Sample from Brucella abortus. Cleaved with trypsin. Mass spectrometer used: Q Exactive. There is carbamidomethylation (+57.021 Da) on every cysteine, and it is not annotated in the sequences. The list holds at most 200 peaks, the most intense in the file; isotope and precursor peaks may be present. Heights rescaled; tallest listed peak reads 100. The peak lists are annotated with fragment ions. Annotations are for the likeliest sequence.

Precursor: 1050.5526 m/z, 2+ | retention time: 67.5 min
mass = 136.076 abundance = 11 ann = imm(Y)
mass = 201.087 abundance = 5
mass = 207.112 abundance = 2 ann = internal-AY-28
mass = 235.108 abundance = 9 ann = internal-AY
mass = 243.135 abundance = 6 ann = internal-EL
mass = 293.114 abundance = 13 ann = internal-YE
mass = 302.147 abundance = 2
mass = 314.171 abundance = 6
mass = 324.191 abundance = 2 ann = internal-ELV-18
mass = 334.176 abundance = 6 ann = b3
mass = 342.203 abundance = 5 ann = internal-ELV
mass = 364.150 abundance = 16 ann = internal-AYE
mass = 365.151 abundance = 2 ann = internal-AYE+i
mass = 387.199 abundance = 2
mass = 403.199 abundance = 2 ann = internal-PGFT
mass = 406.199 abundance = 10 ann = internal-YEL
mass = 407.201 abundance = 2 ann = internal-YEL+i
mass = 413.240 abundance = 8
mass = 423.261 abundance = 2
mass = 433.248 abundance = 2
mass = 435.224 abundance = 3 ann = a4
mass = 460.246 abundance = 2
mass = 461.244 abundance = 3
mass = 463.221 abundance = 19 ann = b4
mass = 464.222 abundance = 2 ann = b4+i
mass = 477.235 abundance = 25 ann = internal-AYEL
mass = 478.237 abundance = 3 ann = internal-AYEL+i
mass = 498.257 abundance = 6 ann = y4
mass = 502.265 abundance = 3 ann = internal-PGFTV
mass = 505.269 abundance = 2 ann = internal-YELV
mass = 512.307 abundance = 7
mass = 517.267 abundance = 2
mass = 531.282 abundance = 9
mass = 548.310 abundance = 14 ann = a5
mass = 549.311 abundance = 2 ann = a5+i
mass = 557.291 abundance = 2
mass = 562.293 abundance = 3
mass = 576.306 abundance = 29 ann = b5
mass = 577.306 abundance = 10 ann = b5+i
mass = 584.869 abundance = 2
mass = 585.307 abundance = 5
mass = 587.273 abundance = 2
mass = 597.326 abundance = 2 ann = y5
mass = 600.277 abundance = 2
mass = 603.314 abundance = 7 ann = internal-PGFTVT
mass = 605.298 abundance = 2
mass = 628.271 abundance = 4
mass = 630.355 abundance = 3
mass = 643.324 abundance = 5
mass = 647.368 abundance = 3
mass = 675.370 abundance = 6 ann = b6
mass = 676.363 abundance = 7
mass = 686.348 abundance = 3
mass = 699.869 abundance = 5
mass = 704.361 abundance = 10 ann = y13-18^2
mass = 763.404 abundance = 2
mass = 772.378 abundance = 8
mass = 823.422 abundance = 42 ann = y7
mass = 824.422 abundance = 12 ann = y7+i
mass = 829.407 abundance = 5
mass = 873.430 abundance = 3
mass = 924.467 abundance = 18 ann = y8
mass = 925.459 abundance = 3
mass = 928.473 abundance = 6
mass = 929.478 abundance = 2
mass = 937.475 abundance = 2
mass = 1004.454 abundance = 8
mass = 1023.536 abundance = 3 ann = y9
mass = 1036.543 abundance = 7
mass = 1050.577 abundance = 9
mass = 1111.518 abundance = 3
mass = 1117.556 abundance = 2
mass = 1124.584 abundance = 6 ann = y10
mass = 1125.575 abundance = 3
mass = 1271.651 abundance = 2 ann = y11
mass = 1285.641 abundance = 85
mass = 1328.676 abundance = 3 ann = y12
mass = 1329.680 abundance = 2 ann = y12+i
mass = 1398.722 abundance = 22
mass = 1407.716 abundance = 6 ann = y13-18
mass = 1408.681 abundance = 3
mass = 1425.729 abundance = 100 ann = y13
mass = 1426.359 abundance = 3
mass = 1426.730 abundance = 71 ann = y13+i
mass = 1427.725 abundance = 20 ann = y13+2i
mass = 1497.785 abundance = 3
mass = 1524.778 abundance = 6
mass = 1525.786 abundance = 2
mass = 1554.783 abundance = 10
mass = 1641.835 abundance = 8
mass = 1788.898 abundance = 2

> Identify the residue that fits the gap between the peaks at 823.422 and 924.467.
The spacing of 101.045 matches threonine (T), whose residue mass is 101.048.

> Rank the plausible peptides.
VAYELVPGFTVTPEVSYTK (confident)

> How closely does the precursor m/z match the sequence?
The calculated m/z is 1050.5486, so the error is +3.8 ppm.